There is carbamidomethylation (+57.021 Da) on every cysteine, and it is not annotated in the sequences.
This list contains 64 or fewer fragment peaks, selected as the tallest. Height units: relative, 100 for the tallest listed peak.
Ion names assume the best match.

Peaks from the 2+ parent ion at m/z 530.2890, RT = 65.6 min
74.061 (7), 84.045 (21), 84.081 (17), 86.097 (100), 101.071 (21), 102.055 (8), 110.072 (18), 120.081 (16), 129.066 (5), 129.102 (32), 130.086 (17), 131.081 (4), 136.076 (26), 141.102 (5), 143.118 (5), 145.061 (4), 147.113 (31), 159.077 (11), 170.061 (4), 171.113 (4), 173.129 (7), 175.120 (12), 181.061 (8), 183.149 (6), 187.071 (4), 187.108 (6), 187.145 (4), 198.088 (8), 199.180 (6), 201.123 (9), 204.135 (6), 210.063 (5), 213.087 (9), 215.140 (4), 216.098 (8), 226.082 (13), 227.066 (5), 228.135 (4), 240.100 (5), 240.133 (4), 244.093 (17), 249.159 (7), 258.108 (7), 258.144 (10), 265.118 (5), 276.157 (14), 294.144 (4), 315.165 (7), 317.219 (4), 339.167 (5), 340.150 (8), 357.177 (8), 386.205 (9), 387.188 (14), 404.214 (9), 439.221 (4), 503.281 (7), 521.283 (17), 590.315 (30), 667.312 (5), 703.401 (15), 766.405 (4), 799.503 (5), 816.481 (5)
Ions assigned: 147.11 [y1]; 276.16 [y2]; 404.21 [y3]; 503.28 [y4]; 590.32 [y5]; 703.40 [y6]; 816.48 [y7]; 244.09 [b2]; 357.18 [b3]; 129.10 [y1-H2O]; 130.09 [y1-NH3]; 258.14 [y2-H2O]; 386.21 [y3-H2O]; 387.19 [y3-NH3]; 226.08 [b2-H2O]; 227.07 [b2-NH3]; 339.17 [b3-H2O]; 340.15 [b3-NH3]; 766.41 [b7-H2O]; 101.07 [a1]; 216.10 [a2]; 521.28 [parent-H2O²⁺]; 173.13 [internal-LS-CO]; 187.11 [internal-SV]; 201.12 [internal-LS]; 228.14 [internal-VQ]; 240.10 [internal-QE-H2O]; 258.11 [internal-QE]; 315.17 [internal-SVQ]; 84.05 [E-H2O immonium]; 84.08 [K-NH3 immonium]; 86.10 [L/I immonium]; 102.06 [E immonium]
Call: QDLLSVQEK - 99%
Monoisotopic mass: 1058.5608 Da
Error: +2.5 ppm
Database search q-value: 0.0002
Species: Caenorhabditis elegans

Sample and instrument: The study covers Caenorhabditis elegans and Homo sapiens. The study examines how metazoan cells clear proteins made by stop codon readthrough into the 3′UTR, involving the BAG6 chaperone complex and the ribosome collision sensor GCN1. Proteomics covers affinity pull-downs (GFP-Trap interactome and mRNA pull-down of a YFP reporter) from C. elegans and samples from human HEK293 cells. Peptides were produced with trypsin as the protease. Spectra were acquired by HCD fragmentation; the instrument was Q Exactive HF.